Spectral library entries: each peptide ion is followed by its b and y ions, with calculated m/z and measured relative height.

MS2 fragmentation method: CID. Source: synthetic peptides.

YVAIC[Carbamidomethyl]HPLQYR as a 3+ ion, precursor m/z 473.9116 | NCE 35
263.139 11 b2
334.176 1 b3
487.237 4 y7^2+
543.779 5 y8^2+
579.325 100 y4
628.832 3 y10^2+

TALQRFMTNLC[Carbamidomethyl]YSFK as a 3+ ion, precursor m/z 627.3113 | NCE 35
286.176 3 b3
294.181 2 y2
352.657 2 y5^2+
359.206 2 b6^2+
381.213 4 y3
409.199 2 y6^2+
414.235 1 b4
424.726 5 b7^2+
466.221 6 y7^2+
475.250 4 b8^2+
516.745 5 y8^2+
532.271 8 b9^2+
544.277 7 y4
570.336 26 b5
582.265 3 y9^2+
588.813 17 b10^2+
668.829 2 b11^2+
704.307 25 y5
717.404 3 b6
733.850 10 y11^2+
750.360 2 b12^2+
793.876 1 b13^2+
797.879 35 y12^2+
817.391 10 y6
848.445 6 b7
854.421 100 y13^2+
889.939 5 y14^2+
931.434 8 y7
949.492 2 b8
1032.482 10 y8
1063.535 2 b9

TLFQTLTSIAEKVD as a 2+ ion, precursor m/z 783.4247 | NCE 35
233.113 4 y2
361.208 22 y3
362.207 7 b3
490.251 18 y4
561.288 30 y5
591.314 7 b5
667.372 37 b12^2+
674.372 11 y6
676.359 32 y12^2+
704.398 21 b6
716.906 100 b13^2+
761.404 25 y7
805.445 11 b7
862.452 24 y8
892.477 5 b8
975.536 10 y9
1005.562 16 b9
1076.599 31 b10
1204.642 8 y11
1205.641 49 b11
1333.736 31 b12
1351.710 7 y12

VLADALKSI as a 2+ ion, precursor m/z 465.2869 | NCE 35
213.160 40 b2
219.134 17 y2
284.197 9 b3
347.229 13 y3
359.211 2 y7^2+
399.224 11 b4
399.740 9 b8^2+
415.753 3 y8^2+
460.313 4 y4
531.350 9 y5
583.345 16 b6
646.377 17 y6
711.440 18 b7
717.414 100 y7
798.472 12 b8
830.498 4 y8

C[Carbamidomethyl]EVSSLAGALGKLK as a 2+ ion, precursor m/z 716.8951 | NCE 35
260.197 10 y2
290.081 32 b2
343.732 1 y7^2+
379.250 2 y8^2+
388.292 6 y3
389.149 45 b3
435.792 2 y9^2+
445.313 27 y4
476.181 8 b4
522.824 6 y11^2+
558.397 30 y5
563.213 6 b5
572.358 61 y12^2+
587.300 5 b12^2+
629.434 20 y6
636.880 22 y13^2+
643.842 8 b13^2+
676.297 12 b6
686.456 83 y7
747.334 10 b7
757.493 87 y8
804.356 5 b8
870.577 35 y9
875.393 12 b9
957.609 46 y10
988.477 12 b10
1044.641 100 y11
1045.498 47 b11
1143.710 45 y12
1173.593 8 b12
1286.677 29 b13